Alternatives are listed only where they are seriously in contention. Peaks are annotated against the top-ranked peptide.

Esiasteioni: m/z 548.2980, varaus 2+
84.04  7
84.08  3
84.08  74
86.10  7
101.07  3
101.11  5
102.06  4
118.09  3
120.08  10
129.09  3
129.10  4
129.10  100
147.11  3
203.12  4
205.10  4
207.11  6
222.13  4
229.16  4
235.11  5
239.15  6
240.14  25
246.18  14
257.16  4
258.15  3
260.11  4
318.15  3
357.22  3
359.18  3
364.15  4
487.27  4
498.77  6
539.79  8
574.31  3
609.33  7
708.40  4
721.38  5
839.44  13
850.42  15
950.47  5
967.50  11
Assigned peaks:
ion	m/z
y1 +V	118.09
y2 +K	246.18
y5 +SFE	609.33
y6 +V	708.40
y7 +M	839.44
y8 +Q	967.50
b2 +KQ	257.16
b4 +MV	487.27
b5 +S	574.31
b6 +F	721.38
b7 +E	850.42
y2-17	229.16
y3-18	357.22
y8-17	950.47
b2-18	239.15
b2-17	240.14
a1	101.11
precursor-17(2+)	539.79
internal MVS	318.15
internal QMV	359.18
internal SFE	364.15
Imm-E-18	84.04
Imm-K-17	84.08
Imm-Q	101.07
Imm-E	102.06
Imm-F	120.08
Peptide matches:
- KQMVSFEKV (prob. 99%)
Modified residues: none
Calculated monoisotopic mass: 1094.5794 Da
Error: +1.9 ppm
Backbone bonds with an ion: 8 of 8
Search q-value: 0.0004
Protein: T-box transcription factor TBX20 (TBX20, Q9UMR3)
Protein positions: 198-206
Species: Homo sapiens
Order not shown by the fragments: none

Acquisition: Taxonomy: Homo sapiens. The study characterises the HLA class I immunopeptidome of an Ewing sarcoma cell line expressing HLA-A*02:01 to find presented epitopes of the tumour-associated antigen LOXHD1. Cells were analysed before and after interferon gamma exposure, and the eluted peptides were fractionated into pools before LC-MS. Sample details: run type: fraction series; strain: SK-N-MC expressing HLA-A*02:01; material: cells; health: Ewing sarcoma; treatment: interferon gamma; dose: 100 IU/mL; time: 24 h; extract: HLA class I peptides (bb7.2 immunoprecipitation); fraction: 7. Digestion: none; peptides measured without protease treatment. MS/MS on Orbitrap Fusion, fragmentation by HCD.